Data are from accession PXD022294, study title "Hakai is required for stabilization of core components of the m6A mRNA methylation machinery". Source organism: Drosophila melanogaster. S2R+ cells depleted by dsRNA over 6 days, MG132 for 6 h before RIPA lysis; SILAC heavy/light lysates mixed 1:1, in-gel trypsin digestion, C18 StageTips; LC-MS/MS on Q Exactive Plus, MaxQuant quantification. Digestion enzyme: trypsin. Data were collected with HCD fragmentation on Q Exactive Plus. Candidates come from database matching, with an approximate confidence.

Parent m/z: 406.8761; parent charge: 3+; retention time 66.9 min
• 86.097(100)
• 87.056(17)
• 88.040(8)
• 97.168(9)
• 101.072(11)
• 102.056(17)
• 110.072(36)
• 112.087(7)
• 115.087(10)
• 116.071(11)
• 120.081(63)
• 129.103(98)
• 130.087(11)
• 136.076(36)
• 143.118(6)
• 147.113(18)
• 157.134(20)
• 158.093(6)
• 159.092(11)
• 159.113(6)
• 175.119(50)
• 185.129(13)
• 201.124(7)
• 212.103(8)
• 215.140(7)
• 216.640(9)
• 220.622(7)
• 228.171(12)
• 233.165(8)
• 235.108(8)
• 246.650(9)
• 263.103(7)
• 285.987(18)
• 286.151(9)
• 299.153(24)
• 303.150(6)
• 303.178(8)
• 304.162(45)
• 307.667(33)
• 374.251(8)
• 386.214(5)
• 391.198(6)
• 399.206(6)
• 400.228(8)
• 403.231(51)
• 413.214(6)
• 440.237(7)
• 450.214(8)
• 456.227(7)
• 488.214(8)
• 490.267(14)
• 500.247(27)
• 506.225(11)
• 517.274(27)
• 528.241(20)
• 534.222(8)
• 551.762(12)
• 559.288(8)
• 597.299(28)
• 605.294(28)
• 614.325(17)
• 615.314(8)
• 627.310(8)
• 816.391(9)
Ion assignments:
| m/z | ion |
|---|---|
| 175.119 | y1+ +R |
| 304.162 | y2+ +E |
| 403.231 | y3+ +V |
| 517.274 | y4+ +N |
| 614.325 | y5+ +P |
| 307.667 | y5++ |
| 228.171 | b2+ +VK |
| 490.267 | b4+ +FD |
| 605.294 | b5+ +D |
| 303.150 | b5++ |
| 816.391 | b7+ +PN |
| 158.093 | y1-NH3+ |
| 286.151 | y2-H2O+ |
| 500.247 | y4-NH3+ |
| 597.299 | y5-NH3+ |
| 299.153 | y5-NH3++ |
| 551.762 | y9-NH3++ |
| 212.103 | internal PN |
| 235.108 | internal FD-CO |
| 263.103 | internal FD |
| 391.198 | internal KFD |
| 506.225 | internal KFDD |
| 87.056 | imm. N |
| 88.040 | imm. D |
| 102.056 | imm. E |
| 112.087 | imm. R-NH3 |
| 120.081 | imm. F |
Top hit: VKFDDPNVER
ID confidence: 98%
Close rivals: none in contention
Modified residues: none | Theoretical neutral mass: 1217.6041 Da | Backbone bonds with an ion: 7 of 9 | Stretches of unproven order: V1-K2, F3-D4